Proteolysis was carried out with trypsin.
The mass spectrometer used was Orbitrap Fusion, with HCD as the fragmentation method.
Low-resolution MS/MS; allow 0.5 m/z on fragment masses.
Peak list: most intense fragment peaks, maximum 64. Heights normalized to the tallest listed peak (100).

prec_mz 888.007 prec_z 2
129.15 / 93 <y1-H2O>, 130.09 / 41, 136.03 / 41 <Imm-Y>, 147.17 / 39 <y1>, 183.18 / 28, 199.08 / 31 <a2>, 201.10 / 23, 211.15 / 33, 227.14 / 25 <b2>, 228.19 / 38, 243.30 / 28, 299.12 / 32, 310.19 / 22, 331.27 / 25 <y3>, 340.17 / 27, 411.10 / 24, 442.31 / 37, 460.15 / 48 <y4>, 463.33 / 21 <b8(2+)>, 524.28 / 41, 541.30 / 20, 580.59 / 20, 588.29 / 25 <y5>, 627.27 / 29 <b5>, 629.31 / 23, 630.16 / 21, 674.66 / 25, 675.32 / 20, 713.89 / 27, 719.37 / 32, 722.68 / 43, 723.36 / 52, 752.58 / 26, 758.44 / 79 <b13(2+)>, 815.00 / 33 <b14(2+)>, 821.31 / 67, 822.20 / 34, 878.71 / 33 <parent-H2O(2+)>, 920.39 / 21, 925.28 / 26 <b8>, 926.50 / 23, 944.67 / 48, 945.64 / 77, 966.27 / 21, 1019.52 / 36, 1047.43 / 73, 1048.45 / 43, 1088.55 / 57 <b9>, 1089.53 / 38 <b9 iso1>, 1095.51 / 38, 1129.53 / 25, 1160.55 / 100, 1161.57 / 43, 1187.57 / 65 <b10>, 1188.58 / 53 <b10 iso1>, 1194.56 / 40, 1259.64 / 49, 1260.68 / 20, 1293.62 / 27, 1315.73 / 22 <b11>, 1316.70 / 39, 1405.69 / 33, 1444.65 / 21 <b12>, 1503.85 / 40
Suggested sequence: ILREDVQAYVKEAIK [very high, 99%]
Calculated monoisotopic mass: 1773.9989 Da
Matched intensity: 34%
Bond coverage: 9 of 14
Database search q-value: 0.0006
Neutral mass: 1773.999 Da
Residues whose order the peaks leave open: R3-D5, V6-A8